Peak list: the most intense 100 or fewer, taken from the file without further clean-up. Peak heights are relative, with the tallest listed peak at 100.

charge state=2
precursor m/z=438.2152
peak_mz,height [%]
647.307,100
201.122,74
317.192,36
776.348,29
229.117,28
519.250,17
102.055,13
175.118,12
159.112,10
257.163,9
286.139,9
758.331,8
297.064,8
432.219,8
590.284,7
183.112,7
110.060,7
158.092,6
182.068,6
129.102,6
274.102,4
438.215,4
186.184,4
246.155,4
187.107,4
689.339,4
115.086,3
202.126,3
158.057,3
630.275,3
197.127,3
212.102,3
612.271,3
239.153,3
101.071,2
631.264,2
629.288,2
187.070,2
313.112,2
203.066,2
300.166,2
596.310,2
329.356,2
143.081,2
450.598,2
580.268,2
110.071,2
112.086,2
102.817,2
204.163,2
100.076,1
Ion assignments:
imm E	102.06
imm R-17	112.09
AA-28 internal	115.09
AA internal	143.08
y(1)-17	158.09
y(1)	175.12
EG internal	187.07
a(2)	201.12
a(2) M+1	202.13
SD internal	203.07
b(2)	229.12
y(2)	246.16
ASD internal	274.10
b(3)	286.14
y(3)-17	300.17
y(3)	317.19
y(4)	432.22
precursor^2+	438.22
y(5)	519.25
y(6)	590.28
b(7)	630.28
y(7)	647.31
y(8)-18	758.33
y(8)	776.35
Assignment: VEGASDAAR, probability 99%
PTMs: none
Chemical formula: C34H58N12O15
Monoisotopic mass: 874.4145 Da
Error: +1.6 ppm
Bond coverage: 8 of 8
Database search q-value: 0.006
Measured neutral mass: 874.416 Da
Peptide ends: one end was not made by the enzyme

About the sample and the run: Source species: Saccharomycopsis capsularis. Cells scraped from YM agar after 24 days; Preomics iST lysis, LysC/trypsin digestion, optional iST fractionation; C18 nanoLC (60 or 180 min gradient) on Q Exactive, data-dependent top-12 HCD. Sample details: strain: NRRL Y-17639; genotype: tRNA-Leu(CAG) deletion; material: cells; treatment: sporulation condition; medium: YM agar; time: 24 days at 25 °C. Proteolysis was carried out with trypsin. Note that the instrument was Q Exactive. Charge deconvolution was applied to those fragments whose charge was readable.